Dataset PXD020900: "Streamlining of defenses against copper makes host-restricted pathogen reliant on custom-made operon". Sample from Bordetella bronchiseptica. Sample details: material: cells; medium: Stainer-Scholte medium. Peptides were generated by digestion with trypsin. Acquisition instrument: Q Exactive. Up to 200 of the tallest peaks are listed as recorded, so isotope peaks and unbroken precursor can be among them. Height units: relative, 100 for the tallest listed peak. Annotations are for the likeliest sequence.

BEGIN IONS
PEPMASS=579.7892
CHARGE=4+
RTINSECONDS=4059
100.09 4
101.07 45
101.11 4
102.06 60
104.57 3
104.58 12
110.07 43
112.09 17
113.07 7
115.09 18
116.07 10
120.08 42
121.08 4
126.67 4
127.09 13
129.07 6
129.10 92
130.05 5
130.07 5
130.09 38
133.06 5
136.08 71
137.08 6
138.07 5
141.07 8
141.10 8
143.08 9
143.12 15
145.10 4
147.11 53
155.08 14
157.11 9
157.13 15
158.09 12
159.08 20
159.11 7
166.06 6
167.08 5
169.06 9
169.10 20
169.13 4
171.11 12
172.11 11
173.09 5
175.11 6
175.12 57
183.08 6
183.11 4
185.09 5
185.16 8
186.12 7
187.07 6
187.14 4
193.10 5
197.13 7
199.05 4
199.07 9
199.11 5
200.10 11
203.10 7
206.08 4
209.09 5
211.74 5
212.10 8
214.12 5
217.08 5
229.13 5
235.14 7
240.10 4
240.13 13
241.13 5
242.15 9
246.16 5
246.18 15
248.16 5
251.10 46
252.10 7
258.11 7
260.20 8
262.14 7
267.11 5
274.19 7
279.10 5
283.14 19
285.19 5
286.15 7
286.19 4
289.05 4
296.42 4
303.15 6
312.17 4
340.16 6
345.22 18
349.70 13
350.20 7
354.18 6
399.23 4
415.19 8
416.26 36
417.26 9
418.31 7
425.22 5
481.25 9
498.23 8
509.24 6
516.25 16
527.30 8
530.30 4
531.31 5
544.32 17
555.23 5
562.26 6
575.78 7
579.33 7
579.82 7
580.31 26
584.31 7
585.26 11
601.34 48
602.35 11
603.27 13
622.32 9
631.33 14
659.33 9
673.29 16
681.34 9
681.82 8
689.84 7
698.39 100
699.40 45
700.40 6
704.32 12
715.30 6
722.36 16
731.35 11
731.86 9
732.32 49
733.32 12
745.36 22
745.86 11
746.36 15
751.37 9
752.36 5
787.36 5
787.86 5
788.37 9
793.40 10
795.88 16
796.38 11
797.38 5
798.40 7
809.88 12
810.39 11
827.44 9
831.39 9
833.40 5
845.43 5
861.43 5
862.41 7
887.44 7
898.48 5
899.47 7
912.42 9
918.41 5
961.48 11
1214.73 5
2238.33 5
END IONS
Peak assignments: 175.12 y1 +R, 274.19 y2 +V, 345.22 y3 +A, 416.26 y4 +A, 544.32 y5 +Q, 601.34 y6 +G, 698.39 y7 +P, 349.70 y7++, 827.44 y8 +E, 286.15 b2 +RE, 415.19 b3 +E, 516.25 b4 +T, 603.27 b5 +S, 732.32 b6 +E, 831.39 b7 +V, 575.78 b9++ +YR, 745.36 b12++ +PNQ, 809.88 b13++ +E, 157.11 y1-H2O, 158.09 y1-NH3, 399.23 y4-NH3, 527.30 y5-NH3, 584.31 y6-NH3, 498.23 b4-H2O, 585.26 b5-H2O, 715.30 b6-NH3, 704.32 a6, 242.15 internal AAV, 283.14 internal PGQ, 340.16 internal PNQ, 354.18 internal PGQA, 425.22 internal PGQAA, 101.07 imm Q, 102.06 imm E, 112.09 imm R-NH3, 136.08 imm Y, 137.08 imm Y M+1, 350.20 y7++ M+1, 417.26 y4 M+1, 602.35 y6 M+1, 699.40 y7 M+1, 700.40 y7 M+2, 733.32 b6 M+1, 745.86 b12++ M+1, 746.36 b12++ M+2, 810.39 b13++ M+1
ID: REETSEVYRPNQEPGQAAVR
Conf.: 99%
Mods: none
Molecular formula: C96H154N32O35
Calculated monoisotopic mass: 2315.1254 Da
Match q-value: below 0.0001
Protein: Flagellar M-ring protein (fliF, A0ABR4RGE0)
Protein's organism: Bordetella bronchiseptica
Precursor neutral mass: 2315.128 Da